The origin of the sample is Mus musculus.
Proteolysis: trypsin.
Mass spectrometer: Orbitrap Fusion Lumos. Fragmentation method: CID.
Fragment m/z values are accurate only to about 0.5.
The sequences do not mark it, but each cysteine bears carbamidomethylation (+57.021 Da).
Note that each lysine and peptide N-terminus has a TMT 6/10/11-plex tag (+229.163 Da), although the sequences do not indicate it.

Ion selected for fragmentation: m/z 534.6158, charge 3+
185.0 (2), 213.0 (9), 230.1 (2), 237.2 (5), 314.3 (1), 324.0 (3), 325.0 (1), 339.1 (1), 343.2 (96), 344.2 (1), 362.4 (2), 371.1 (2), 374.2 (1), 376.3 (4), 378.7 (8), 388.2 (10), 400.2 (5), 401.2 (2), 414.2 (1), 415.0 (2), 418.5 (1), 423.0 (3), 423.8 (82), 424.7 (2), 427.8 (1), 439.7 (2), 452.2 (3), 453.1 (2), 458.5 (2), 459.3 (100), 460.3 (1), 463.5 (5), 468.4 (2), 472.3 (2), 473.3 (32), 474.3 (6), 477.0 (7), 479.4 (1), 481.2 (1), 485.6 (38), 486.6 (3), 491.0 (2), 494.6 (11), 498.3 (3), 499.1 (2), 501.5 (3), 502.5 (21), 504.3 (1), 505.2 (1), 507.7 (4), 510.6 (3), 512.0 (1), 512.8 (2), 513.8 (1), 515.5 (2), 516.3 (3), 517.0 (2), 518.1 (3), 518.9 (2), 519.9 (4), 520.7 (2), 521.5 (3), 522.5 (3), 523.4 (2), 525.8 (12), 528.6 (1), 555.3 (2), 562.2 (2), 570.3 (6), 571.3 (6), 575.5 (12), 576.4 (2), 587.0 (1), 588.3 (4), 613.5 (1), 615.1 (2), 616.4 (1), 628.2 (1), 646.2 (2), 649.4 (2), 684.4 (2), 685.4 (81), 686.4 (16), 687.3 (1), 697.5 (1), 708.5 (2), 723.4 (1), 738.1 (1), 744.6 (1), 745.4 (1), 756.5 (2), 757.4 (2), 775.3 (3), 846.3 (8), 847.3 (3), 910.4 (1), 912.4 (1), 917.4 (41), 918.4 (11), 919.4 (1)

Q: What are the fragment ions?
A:
459.3 b(7)^2
343.2 y(4)^2
423.8 b(6)^2
685.4 y(4)
917.4 b(7)
473.3 y(2)
686.4 y(4) M+1
918.4 b(7) M+1
388.2 b(5)^2
378.7 y(5)^2
846.3 b(6)
474.3 y(2) M+1
570.3 y(3)-H2O
237.2 y(2)^2
588.3 y(3)
376.3 y(1)
507.7 b(8)^2
847.3 b(6) M+1
775.3 b(5)
646.2 b(4)
756.5 y(5)

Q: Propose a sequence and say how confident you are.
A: GQCAEAAPDPK (secure, 99%)

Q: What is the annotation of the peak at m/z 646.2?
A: Identity of m/z 646.2: b(4) - the first 4 residues (GQCA), charge 1+.

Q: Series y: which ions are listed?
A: y1, y2, y3, y4 and y5.

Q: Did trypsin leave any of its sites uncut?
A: No missed cleavages.